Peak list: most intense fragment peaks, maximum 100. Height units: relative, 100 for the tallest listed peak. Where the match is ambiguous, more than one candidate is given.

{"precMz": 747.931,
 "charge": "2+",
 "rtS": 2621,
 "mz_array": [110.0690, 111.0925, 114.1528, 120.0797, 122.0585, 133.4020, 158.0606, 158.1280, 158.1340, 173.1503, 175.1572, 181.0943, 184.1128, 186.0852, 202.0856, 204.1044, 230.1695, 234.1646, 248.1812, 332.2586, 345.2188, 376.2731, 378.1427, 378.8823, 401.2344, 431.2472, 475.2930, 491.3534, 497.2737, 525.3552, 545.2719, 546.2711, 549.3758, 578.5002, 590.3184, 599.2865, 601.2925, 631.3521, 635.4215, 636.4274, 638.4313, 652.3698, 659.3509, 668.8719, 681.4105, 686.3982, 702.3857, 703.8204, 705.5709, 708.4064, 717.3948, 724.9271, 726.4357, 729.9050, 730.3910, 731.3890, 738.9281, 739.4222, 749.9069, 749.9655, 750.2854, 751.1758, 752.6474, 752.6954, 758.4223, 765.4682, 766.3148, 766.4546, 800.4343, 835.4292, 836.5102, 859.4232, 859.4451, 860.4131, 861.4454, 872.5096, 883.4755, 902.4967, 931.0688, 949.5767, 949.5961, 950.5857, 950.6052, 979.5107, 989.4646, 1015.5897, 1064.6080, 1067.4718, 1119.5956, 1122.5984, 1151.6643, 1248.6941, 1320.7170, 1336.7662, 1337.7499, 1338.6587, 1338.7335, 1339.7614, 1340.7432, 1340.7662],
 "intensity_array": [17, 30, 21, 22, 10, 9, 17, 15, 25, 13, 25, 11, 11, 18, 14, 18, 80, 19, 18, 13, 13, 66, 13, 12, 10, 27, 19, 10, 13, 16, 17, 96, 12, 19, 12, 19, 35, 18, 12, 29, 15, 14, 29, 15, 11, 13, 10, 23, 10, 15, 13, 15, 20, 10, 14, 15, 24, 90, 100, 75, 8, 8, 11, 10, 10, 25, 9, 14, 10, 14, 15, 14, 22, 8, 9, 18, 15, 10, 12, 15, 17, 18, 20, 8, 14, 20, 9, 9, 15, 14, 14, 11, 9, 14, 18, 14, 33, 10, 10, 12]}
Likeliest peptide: [TMT6plex]-NSDLAEFLK[TMT6plex] (0.99)
Matched intensity: 33%
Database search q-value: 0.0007
Neutral mass: 1493.847 Da
Residues the ladder does not order: F7-L8
Peaks accounted for: 546.2711 -> b3, 739.4222 -> prec-NH3++, 230.1695 -> cleaved tag, 376.2731 -> y1, 659.3509 -> b4, 636.4274 -> y3, 431.2472 -> b2, 765.4682 -> y4, 738.9281 -> prec-H2O++, 120.0797 -> imm(F), 859.4451 -> b6, 950.6052 -> y6 M+1, 475.2930 -> y6++, 949.5961 -> y6, 1119.5956 -> b8, 836.5102 -> y5, 730.3910 -> b5, 989.4646 -> b7-NH3, 1151.6643 -> y8, 1064.6080 -> y7

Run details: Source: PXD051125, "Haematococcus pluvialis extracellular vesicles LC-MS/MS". The sample: organism: Haematococcus pluvialis; material: extracellular vesicles from culture medium; treatment: high light (350 µmol/m2/s) and sodium acetate (45 mM) stress; extract: exosome protein extraction kit, tryptic peptides; method: TMT labelling, HPLC fractionation, LC-MS/MS. The peptides result from digestion with trypsin.